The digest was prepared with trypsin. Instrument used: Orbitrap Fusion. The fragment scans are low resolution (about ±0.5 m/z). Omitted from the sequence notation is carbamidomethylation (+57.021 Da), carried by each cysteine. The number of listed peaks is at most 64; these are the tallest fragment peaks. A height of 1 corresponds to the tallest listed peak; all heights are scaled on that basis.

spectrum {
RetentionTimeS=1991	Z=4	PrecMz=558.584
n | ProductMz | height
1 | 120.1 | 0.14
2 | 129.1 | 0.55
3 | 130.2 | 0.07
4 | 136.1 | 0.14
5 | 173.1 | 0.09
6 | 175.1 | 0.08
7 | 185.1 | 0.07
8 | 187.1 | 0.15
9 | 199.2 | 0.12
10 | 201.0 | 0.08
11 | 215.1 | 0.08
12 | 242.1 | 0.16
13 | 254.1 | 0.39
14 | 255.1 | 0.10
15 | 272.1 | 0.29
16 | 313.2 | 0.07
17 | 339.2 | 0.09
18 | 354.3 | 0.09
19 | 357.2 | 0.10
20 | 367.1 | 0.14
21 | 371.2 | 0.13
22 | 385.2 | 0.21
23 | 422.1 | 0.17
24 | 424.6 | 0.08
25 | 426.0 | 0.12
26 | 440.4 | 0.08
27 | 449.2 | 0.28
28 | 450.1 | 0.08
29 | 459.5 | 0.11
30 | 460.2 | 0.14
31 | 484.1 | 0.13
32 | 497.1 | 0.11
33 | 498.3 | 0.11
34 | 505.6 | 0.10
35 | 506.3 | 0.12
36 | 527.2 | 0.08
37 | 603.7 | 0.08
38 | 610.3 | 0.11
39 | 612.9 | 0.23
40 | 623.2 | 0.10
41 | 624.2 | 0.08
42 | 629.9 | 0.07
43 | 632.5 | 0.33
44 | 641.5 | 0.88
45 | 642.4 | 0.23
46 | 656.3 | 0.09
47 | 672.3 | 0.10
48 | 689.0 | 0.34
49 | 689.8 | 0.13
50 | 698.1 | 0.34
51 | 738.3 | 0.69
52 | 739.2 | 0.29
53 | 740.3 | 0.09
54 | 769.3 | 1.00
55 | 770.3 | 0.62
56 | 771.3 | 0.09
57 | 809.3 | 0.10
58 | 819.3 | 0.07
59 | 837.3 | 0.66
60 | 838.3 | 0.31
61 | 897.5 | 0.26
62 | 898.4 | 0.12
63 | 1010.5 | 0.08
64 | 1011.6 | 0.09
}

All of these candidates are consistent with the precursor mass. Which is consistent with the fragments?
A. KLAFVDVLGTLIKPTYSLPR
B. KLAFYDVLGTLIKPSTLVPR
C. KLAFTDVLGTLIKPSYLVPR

The peptide is KLAFYDVLGTLIKPSTLVPR (B). Matched ions (b and y): 9 for A, 22 for B and 10 for C.

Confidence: confident
Annotation:
mz,ion
120.1,immonium F
136.1,immonium Y
175.1,y1
242.1,b2
254.1,y2-H2O
272.1,y2
313.2,b3
371.2,y3
385.2,y7^2+
449.2,y8^2+
460.2,b4
484.1,y4
603.7,y11-H2O^2+
612.9,y11^2+
623.2,b5
632.5,y12-H2O^2+
641.5,y12^2+
672.3,y6
689.0,y13-H2O^2+
698.1,y13^2+
738.3,b6
739.2,b6 isotope
769.3,y7
770.3,y7 isotope
809.3,a7
819.3,b7-H2O
837.3,b7
838.3,b7 isotope
897.5,y8
898.4,y8 isotope
1010.5,y9